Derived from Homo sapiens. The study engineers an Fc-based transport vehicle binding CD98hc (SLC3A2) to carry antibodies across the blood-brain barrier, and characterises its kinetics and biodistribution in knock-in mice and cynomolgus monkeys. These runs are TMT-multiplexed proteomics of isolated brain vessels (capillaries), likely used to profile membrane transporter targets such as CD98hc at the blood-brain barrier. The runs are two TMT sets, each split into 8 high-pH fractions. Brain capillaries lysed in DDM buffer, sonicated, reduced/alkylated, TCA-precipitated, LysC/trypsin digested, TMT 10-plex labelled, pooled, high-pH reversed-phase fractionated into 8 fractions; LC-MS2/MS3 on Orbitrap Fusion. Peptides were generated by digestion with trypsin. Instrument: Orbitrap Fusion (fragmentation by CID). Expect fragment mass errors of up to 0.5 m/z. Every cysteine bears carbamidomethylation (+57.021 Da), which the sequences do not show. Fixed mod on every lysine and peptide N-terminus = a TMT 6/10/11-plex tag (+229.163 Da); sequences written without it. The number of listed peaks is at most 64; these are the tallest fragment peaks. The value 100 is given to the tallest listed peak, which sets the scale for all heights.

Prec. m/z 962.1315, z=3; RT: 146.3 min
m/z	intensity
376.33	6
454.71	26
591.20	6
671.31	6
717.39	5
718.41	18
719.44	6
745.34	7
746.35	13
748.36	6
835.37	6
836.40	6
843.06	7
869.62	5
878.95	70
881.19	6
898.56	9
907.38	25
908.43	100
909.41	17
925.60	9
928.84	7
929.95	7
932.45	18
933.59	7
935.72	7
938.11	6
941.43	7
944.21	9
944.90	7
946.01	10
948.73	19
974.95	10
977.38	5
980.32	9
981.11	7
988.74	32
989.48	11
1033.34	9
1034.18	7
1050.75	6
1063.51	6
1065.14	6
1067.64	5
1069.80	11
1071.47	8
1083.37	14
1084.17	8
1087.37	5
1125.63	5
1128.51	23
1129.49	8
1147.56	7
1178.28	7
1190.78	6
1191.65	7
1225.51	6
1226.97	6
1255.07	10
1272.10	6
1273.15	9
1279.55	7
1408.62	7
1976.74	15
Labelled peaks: 908.43 y6; 878.95 b12 2+; 988.74 b14 2+; 454.71 y6 2+; 907.38 b13 2+; 1128.51 y8; 718.41 a4; 932.45 b5; 909.41 y6 isotope; 1976.74 b14; 746.35 b4; 1069.80 y16 2+; 1255.07 b19 2+; 1033.34 b6; 898.56 b13-H2O 2+; 980.32 b14-H2O 2+ or b14-NH3 2+; 1129.49 y8 isotope; 1071.47 y7; 1034.18 b6 isotope; 933.59 b5 isotope; 1147.56 b17 2+; 1408.62 b9; 376.33 y1; 748.36 b10 2+; 591.20 y3
Peptide candidates:
#1 NECLWTDM[+15.9949]LSNFGYPGYQSK (0.90)
Mods: oxidation on M8
Calculated mass: 2883.3613 Da
Mass error: +3.9 ppm
Backbone bonds with an ion: 10 of 19
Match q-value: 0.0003
Protein: Metalloproteinase inhibitor 3 (TIMP3, P35625)
Residues: 161-180
Organism: Homo sapiens
Neutral mass: 2883.373 Da
Stretches of unproven order: N1-L4, D7-L9, N11-F12, P15-Y17, Q18-S19